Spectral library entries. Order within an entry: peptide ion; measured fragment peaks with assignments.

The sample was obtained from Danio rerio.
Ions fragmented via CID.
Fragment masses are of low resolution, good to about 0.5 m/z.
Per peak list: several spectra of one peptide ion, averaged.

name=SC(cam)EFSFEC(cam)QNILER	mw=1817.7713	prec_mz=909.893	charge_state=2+
(304.20,30) (y_2)
(377.00,22) (b_3)
(417.20,69) (y_3)
(418.20,26) (y_3 iso1)
(524.20,22) (b_4)
(530.40,37) (y_4)
(611.20,23) (b_5)
(644.40,54) (y_5)
(645.40,35)
(722.00,22) (y_11(2+))
(723.00,26)
(740.40,23) (b_6-H2O)
(755.00,25)
(758.20,25) (b_6)
(759.00,24)
(772.40,31) (y_6)
(773.40,24)
(786.20,26)
(786.60,27) (y_12(2+))
(851.40,21)
(869.20,26) (b_7-H2O)
(869.80,23)
(870.20,23)
(883.40,29)
(884.60,26)
(887.20,30) (b_7)
(888.20,24)
(891.80,31)
(892.40,38)
(892.80,21)
(893.40,29)
(900.60,54)
(901.00,60) (precursor-H2O(2+))
(901.40,72)
(902.00,49)
(903.40,28)
(932.40,95) (y_7)
(933.40,45) (y_7 iso1)
(934.40,30)
(1043.60,23) (y_8-H2O)
(1061.60,100) (y_8)
(1062.60,56) (y_8 iso1)
(1063.60,34)
(1175.40,28) (b_9)
(1208.60,58) (y_9)
(1209.60,37) (y_9 iso1)
(1210.60,23)
(1289.40,24) (b_10)
(1295.60,63) (y_10)
(1296.60,50) (y_10 iso1)
(1297.60,32)
(1384.40,25) (b_11-H2O)
(1385.60,30)
(1386.60,23)
(1402.60,54) (b_11)
(1403.60,42) (b_11 iso1)
(1404.60,30)
(1442.80,30) (y_11)
(1443.60,25)
(1515.40,30) (b_12)
(1516.60,26) (b_12 iso1)
(1644.40,29)
(1644.80,22) (b_13)
(1645.60,32)
Conf.: very strong

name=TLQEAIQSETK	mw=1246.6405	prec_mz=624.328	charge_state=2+
(187.00,14)
(248.20,18) (y_2)
(359.20,13) (y_3-H2O)
(377.20,14) (y_3)
(397.20,20)
(425.20,15)
(464.20,80) (y_4)
(465.20,20) (y_4 iso1)
(472.20,15) (b_4)
(499.20,13)
(499.80,16)
(500.20,12)
(508.40,100)
(508.80,79)
(509.80,18)
(517.20,78) (y_9(2+))
(517.80,41)
(518.80,14)
(525.20,16) (b_5-H2O)
(543.20,21) (b_5)
(544.20,12)
(573.80,15) (y_10(2+))
(574.40,17)
(575.20,16)
(592.40,77) (y_5)
(593.40,30) (y_5 iso1)
(600.20,12)
(605.80,14)
(606.40,14)
(606.80,17)
(607.40,13)
(607.80,12)
(612.20,14)
(613.80,17)
(614.40,17)
(614.80,25)
(615.40,46)
(615.80,55) (precursor-H2O(2+))
(616.40,28)
(616.80,21)
(617.40,14)
(618.20,15)
(619.00,16)
(638.40,14) (b_6-H2O)
(639.40,11)
(656.40,40) (b_6)
(657.40,15) (b_6 iso1)
(705.40,64) (y_6)
(706.40,23) (y_6 iso1)
(766.40,12) (b_7-H2O)
(767.40,13) (b_7-NH3)
(776.40,40) (y_7)
(777.40,18) (y_7 iso1)
(784.40,28) (b_7)
(785.40,13) (b_7 iso1)
(871.60,12) (b_8)
(905.40,46) (y_8)
(906.40,21) (y_8 iso1)
(907.40,11)
(1000.60,14) (b_9)
(1017.60,11)
(1033.60,41) (y_9)
(1034.60,21) (y_9 iso1)
(1101.60,12) (b_10)
Conf.: very strong